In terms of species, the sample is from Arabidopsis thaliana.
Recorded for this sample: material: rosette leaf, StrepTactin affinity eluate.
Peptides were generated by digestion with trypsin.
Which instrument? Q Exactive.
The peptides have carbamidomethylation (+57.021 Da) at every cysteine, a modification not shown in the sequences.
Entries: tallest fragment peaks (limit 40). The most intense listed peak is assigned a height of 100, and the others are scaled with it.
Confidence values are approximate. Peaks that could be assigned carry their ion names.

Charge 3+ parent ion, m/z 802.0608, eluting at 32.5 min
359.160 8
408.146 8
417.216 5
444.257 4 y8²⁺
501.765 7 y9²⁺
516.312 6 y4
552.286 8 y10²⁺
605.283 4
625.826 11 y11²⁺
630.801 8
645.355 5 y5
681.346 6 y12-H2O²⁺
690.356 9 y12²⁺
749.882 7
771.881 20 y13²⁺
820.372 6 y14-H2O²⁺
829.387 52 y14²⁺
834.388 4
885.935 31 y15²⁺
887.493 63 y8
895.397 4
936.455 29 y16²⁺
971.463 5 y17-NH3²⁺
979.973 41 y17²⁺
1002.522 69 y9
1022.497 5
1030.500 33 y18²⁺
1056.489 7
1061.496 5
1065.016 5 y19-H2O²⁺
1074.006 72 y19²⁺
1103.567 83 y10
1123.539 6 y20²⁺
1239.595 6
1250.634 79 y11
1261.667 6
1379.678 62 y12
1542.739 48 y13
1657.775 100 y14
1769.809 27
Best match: SAVSTSTIDYEFTDGGKEVELR
Reliability: 0.90
Molecular formula: C103H162N26O40; Theoretical neutral mass: 2403.1442 Da; Error: +6.8 ppm; Share of listed intensity explained: 89%; Backbone bonds with an ion: 15 of 21; Order not fixed by the main ion series: S1-A2, G15-K17, V19-R22